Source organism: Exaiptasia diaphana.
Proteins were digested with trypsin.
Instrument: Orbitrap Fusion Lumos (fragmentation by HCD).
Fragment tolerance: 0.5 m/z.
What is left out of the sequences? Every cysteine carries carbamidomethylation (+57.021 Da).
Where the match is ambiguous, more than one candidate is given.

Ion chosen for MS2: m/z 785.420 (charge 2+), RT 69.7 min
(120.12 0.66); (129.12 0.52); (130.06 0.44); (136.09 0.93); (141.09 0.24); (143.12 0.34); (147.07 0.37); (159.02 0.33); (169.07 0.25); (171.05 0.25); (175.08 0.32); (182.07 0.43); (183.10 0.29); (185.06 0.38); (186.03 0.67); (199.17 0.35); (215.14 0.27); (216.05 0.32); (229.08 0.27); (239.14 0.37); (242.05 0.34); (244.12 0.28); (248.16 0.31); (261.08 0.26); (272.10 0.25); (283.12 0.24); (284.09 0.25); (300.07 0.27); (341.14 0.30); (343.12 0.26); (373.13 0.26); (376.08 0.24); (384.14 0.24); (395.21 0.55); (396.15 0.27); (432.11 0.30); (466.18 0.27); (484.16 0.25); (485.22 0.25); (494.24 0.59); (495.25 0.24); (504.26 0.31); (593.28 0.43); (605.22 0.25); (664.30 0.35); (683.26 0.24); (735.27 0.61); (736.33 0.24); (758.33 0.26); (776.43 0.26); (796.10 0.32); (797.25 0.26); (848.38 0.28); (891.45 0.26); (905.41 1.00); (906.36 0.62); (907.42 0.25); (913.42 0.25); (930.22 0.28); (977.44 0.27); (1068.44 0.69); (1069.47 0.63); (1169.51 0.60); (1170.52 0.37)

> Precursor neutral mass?
With 1.00728 as the proton mass, (m/z − 1.00728) × 2 = 1568.825 Da.

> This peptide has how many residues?
15 amino acid residues.

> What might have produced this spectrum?
ANNTTYGLAAVVFTK
Match probability: 99%

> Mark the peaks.
147.07,y1
248.16,y2
395.21,y3
494.24,y4
593.28,y5
664.30,y6
735.27,y7
848.38,y8
905.41,y9
1068.44,y10
1169.51,y11
186.03,b2
300.07,b3
977.44,b10
129.12,y1-H2O
169.07,b2-NH3
283.12,b3-NH3
384.14,b4-NH3
484.16,b5-H2O
485.22,b5-NH3
272.10,a3
373.13,a4
776.43,prec-H2O²⁺
120.12,imm. F
136.09,imm. Y
495.25,y4 iso1
736.33,y7 iso1
1170.52,y11 iso1

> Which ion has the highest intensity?
m/z 905.41 is due to y9, that is, the last 9 residues (GLAAVVFTK), charge 1+.